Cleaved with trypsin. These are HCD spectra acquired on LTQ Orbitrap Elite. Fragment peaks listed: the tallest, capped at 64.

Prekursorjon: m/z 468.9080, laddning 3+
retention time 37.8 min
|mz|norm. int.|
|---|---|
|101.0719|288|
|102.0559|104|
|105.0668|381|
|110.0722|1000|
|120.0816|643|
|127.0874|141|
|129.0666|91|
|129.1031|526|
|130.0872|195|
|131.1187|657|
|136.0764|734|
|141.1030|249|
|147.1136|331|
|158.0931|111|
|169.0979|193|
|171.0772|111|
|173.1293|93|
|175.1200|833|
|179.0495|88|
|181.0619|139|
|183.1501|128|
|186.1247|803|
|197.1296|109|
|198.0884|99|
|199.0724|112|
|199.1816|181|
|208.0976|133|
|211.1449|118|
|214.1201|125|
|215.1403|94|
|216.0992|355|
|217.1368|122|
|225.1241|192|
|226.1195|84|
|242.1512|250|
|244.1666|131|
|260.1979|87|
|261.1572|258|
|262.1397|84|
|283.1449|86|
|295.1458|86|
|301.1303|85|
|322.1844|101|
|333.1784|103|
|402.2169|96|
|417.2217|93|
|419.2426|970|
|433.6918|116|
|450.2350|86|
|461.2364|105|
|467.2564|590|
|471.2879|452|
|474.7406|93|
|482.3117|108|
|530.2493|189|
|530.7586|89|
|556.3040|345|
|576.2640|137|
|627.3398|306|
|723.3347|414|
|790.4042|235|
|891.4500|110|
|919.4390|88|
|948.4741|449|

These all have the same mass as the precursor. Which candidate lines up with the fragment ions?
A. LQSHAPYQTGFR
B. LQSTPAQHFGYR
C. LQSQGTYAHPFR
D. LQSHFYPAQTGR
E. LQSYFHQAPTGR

(C)

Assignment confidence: very high
Fragment assignments: imm(Q) = 101.0719 | imm(H) = 110.0722 | imm(F) = 120.0816 | imm(Y) = 136.0764 | y1-NH3 = 158.0931 | y1 = 175.1200 | int QS-H2O = 198.0884 | int QS = 216.0992 | b2-NH3 = 225.1241 | b2 = 242.1512 | y3-NH3 = 402.2169 | y3 = 419.2426 | y8^2 = 474.7406 | y4 = 556.3040 | y5 = 627.3398 | y6 = 790.4042 | y7 = 891.4500 | y8 = 948.4741